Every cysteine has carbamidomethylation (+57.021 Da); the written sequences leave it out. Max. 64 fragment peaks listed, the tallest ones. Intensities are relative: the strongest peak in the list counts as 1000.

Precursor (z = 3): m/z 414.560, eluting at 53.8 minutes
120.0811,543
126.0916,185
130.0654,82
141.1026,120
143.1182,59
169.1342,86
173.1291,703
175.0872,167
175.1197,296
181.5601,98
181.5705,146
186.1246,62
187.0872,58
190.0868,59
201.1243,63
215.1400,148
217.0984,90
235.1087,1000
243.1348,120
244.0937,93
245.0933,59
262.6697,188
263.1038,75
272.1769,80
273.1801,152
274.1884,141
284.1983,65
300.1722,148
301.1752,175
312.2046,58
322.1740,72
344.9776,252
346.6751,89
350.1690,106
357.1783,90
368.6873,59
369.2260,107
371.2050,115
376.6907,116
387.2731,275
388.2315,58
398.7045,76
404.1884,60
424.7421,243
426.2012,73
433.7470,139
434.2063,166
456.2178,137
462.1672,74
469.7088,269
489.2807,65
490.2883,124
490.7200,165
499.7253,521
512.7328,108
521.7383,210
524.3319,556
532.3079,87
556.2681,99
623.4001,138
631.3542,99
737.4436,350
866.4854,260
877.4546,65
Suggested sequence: DFIENVHLVR, 99%
Modified residues: none | Monoisotopic mass: 1240.6564 Da | Share of listed intensity explained: 47% | Bond coverage: 8 of 9 | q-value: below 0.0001 | Protein match: Transcription factor PDR1 (PDR1, P12383) | Observed mass: 1240.658 Da
Assigned peaks:
120.0811,543 [F immonium]
126.0916,185 [unassigned]
130.0654,82 [unassigned]
141.1026,120 [unassigned]
143.1182,59 [unassigned]
169.1342,86 [unassigned]
173.1291,703 [unassigned]
175.0872,167 [unassigned]
175.1197,296 [y1]
181.5601,98 [unassigned]
181.5705,146 [unassigned]
186.1246,62 [unassigned]
187.0872,58 [unassigned]
190.0868,59 [unassigned]
201.1243,63 [unassigned]
215.1400,148 [internal IE-CO]
217.0984,90 [unassigned]
235.1087,1000 [a2]
243.1348,120 [internal IE]
244.0937,93 [internal EN]
245.0933,59 [b2-H2O]
262.6697,188 [y4^2+]
263.1038,75 [b2]
272.1769,80 [unassigned]
273.1801,152 [unassigned]
274.1884,141 [y2]
284.1983,65 [unassigned]
300.1722,148 [unassigned]
301.1752,175 [unassigned]
312.2046,58 [y5^2+]
322.1740,72 [unassigned]
344.9776,252 [unassigned]
346.6751,89 [unassigned]
350.1690,106 [unassigned]
357.1783,90 [internal IEN]
368.6873,59 [unassigned]
369.2260,107 [y6^2+]
371.2050,115 [unassigned]
376.6907,116 [unassigned]
387.2731,275 [y3]
388.2315,58 [unassigned]
398.7045,76 [unassigned]
404.1884,60 [unassigned]
424.7421,243 [y7-H2O^2+]
426.2012,73 [unassigned]
433.7470,139 [y7^2+]
434.2063,166 [unassigned]
456.2178,137 [unassigned]
462.1672,74 [unassigned]
469.7088,269 [unassigned]
489.2807,65 [unassigned]
490.2883,124 [y8^2+]
490.7200,165 [unassigned]
499.7253,521 [unassigned]
512.7328,108 [unassigned]
521.7383,210 [unassigned]
524.3319,556 [y4]
532.3079,87 [unassigned]
556.2681,99 [unassigned]
623.4001,138 [y5]
631.3542,99 [unassigned]
737.4436,350 [y6]
866.4854,260 [y7]
877.4546,65 [unassigned]

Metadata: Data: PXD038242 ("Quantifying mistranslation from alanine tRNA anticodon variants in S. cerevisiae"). The biological material was derived from Saccharomyces cerevisiae. Experimental condition: material: cells; medium: medium lacking leucine and uracil. Proteolytic enzyme: trypsin. MS instrument: Orbitrap Eclipse | fragmentation: HCD.